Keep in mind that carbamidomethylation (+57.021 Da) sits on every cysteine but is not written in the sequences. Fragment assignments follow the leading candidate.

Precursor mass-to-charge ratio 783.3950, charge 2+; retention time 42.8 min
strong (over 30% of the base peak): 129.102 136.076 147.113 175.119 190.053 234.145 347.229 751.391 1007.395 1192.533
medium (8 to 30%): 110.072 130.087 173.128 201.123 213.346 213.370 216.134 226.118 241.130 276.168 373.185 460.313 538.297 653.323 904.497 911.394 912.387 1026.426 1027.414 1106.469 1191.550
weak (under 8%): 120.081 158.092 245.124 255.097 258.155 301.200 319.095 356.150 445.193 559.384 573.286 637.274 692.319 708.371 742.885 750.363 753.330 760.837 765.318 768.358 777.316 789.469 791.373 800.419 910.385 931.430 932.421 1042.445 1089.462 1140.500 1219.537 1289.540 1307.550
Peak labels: y1 = 147.113, y2 = 234.145, y3 = 347.229, y4 = 460.313, y5 = 559.384, y7 = 789.469, y8 = 904.497, b1 = 190.053, b2 = 319.095, b6 = 777.316, b8 = 1007.395, b9 = 1106.469, b10 = 1219.537, y1-H2O = 129.102, y1-NH3 = 130.087, y2-H2O = 216.134, b2-CH4SO = 255.097, a10 = 1191.550, precursor-CH4SO 2+ = 751.391, int. DTEV = 445.193
Rank 1: (+42.01)-M(+15.99)ETNKDTEVILSK
Posterior probability: 90%
Modifications: acetylation on the N-terminus and oxidation on M1 | Error: +6.4 ppm | Share of listed intensity explained: 51% | Bonds covered: 9 of 12 | Observed mass: 1564.775 Da
Apparently also in the isolation window: TRDPYYDDLYSR, charge 2, m/z 782.36; its peaks: y1 = 175.119, b2 = 258.155, b3 = 373.185, y4 = 538.297, y5 = 653.323, b7 = 911.394

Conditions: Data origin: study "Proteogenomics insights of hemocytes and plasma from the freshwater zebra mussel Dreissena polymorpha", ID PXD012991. Taxonomy: Dreissena polymorpha. The digest was prepared with trypsin. Data were collected on Q Exactive.